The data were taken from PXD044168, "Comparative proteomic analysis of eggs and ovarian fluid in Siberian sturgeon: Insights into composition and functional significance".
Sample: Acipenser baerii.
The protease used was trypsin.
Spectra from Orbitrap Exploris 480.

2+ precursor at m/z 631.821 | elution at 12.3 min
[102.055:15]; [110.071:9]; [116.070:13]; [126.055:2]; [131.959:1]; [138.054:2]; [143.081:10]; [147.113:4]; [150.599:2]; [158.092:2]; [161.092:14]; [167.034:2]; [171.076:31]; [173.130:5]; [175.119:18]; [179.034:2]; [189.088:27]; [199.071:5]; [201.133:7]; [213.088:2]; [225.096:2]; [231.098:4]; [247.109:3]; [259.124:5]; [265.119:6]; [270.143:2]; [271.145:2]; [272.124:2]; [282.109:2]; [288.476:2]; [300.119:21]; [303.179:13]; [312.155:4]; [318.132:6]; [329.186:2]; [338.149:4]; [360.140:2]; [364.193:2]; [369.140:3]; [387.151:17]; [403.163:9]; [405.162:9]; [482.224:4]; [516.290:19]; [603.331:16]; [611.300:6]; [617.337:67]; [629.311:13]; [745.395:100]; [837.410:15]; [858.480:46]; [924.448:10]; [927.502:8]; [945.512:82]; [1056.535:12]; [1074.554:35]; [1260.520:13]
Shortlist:
1. STESLQTNVQR - 99%
Modified residues: none
Formula: C50H87N17O21
Theoretical neutral mass: 1261.6262 Da
Measured neutral mass: 1261.627 Da
Fragment annotation: y1 175.119, y2 303.179, y4 516.290, y5 617.337, y6 745.395, y7 858.480, y8 945.512, y9 1074.554, b2 189.088, b3 318.132, b4 405.162, y1-17 158.092, y6-18(2+) 364.193, y8-18 927.502, y9-18 1056.535, b2-18 171.076, b3-18 300.119, b4-18 387.151, a2 161.092, TE-18 internal 213.088, TE internal 231.098, E immonium 102.055